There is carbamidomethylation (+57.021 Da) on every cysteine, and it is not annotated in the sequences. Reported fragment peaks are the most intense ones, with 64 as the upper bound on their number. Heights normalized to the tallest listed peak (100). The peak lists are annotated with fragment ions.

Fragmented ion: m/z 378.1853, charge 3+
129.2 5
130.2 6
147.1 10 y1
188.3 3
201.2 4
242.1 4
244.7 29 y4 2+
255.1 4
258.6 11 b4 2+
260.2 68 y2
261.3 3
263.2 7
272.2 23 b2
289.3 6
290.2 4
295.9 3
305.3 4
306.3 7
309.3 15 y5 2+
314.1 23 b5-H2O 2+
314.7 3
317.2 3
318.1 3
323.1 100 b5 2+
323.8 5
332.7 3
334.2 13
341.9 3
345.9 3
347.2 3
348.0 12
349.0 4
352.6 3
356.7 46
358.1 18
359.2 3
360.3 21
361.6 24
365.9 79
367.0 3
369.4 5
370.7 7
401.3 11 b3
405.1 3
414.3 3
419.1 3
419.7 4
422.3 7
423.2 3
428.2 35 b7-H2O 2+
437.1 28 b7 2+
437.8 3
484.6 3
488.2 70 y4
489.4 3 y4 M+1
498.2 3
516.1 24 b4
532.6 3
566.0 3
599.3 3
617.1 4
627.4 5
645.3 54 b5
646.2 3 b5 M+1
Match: DREDELDIK
How sure: high
Mods: none
Chemical formula: C46H77N13O20
Calculated mass: 1131.5408 Da
Share of listed intensity explained: 57%
Observed mass: 1131.534 Da

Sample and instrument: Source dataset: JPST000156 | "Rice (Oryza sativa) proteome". Species of origin: Oryza sativa. Shotgun proteogenomics of undifferentiated cultured rice cells to build a proteome database that maps peptides to the rice genome and finds novel gene features. Tryptic digests were analysed unfractionated or after strong cation exchange or isoelectric focusing fractionation. Recorded for this sample: material: undifferentiated cultured cells; extract: tryptic digest; fraction: IEF fraction 1. Protease for the digest: trypsin. MS instrument: LTQ Orbitrap. Low-resolution MS/MS; allow 0.5 m/z on fragment masses.